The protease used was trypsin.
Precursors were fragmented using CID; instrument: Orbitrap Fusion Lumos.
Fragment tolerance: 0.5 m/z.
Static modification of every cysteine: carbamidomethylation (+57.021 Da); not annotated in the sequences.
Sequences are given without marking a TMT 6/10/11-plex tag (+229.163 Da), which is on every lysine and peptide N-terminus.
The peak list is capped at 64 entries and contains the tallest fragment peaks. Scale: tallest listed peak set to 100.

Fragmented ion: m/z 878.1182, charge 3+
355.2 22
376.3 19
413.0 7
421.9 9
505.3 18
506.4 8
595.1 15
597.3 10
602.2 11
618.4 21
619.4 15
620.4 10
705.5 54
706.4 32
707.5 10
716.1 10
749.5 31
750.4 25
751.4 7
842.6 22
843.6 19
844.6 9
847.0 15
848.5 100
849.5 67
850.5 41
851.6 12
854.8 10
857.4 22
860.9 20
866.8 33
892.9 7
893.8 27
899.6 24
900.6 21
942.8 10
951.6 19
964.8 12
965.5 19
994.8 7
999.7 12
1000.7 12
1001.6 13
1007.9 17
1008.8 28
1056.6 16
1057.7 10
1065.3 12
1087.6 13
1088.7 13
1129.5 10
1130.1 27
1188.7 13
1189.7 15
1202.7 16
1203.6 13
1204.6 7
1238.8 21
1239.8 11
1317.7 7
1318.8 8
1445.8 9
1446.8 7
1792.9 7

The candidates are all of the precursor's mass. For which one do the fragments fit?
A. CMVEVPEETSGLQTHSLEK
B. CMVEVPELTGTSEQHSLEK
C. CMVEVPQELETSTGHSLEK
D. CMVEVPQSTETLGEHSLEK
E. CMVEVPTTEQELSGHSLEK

Candidate C. Totals of matched b and y ions: 16 for A, 17 for B, 23 for C, 15 for D and 16 for E.

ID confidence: 0.99
Assignments: y1 = 376.3, y2 = 505.3, y3 = 618.4, y4 = 705.5, y5 = 842.6, y5++ = 421.9, y6 = 899.6, y7 = 1000.7, y8 = 1087.6, y9 = 1188.7, y9++ = 595.1, y10 = 1317.7, y11++ = 716.1, y14++ = 892.9, y15++ = 942.8, b4 = 749.5, b5 = 848.5, b8 = 1202.7, b15++ = 964.8, y5-H2O++ = 413.0, b3-H2O or b8++ = 602.2, y17++ or b7-NH3 = 1056.6, y2 isotope = 506.4, y4 isotope = 706.4, b5 isotope = 849.5, b8 isotope = 1203.6